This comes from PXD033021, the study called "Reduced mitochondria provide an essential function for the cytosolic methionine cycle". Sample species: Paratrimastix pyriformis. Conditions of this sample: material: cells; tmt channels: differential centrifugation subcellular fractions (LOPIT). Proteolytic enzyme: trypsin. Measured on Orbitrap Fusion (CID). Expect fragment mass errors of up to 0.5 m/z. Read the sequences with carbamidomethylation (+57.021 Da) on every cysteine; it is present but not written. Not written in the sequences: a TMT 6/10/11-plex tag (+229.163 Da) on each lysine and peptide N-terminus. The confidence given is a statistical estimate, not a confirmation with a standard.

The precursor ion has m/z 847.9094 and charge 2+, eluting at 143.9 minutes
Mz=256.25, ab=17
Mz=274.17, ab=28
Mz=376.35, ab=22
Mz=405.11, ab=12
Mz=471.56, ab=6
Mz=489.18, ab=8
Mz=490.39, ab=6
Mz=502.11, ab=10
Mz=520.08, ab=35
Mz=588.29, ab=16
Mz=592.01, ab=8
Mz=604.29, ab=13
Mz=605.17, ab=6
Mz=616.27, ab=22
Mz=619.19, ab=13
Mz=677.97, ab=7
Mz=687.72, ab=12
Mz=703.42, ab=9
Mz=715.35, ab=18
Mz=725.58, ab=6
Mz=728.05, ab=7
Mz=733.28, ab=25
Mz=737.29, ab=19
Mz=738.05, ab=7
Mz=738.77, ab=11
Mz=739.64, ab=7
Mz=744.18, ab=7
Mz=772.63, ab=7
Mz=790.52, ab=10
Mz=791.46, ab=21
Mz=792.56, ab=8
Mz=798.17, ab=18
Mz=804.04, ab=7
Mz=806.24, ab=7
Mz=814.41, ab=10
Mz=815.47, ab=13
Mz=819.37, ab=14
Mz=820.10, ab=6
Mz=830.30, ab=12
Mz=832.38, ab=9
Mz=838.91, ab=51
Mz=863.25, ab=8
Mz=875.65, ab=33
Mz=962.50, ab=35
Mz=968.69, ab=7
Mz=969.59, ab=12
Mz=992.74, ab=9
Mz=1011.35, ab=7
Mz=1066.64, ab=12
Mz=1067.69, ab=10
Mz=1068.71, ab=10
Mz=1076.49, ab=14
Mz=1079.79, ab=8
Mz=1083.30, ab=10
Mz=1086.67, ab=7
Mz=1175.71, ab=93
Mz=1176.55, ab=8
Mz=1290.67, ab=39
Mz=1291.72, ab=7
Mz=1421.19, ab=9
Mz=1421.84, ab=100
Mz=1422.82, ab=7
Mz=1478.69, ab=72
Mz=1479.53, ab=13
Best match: SWLSCVNVDMGPT
Confidence: very high, 99%
Modifications: only the fixed ones
Theoretical neutral mass: 1693.8007 Da
Mass error: +2.1 ppm
Share of listed intensity explained: 60%
Cleavages seen: 9 of 12
Source protein: Hect e3 ubiquitin (PAPYR_3196, A0ABQ8UT78)
Organism: Paratrimastix pyriformis
Measured neutral mass: 1693.804 Da
Residues the ladder does not order: S1-L3, P12-T13
Assignments:
1421.84: b10+
1175.71: b8+
1478.69: b11+
838.91: prec-H2O++
1290.67: b9+
962.50: b6+
520.08: y5+
274.17: y3+
733.28: y7+
616.27: b3+
715.35: y7-H2O+
588.29: a3+
1076.49: b7+
619.19: y6+
1479.53: b11+ iso1
405.11: y4+
502.11: y5-H2O+
814.41: y8-H2O+
832.38: y8+
703.42: b4+
1176.55: b8+ iso1
1422.82: b10+ iso1
1291.72: b9+ iso1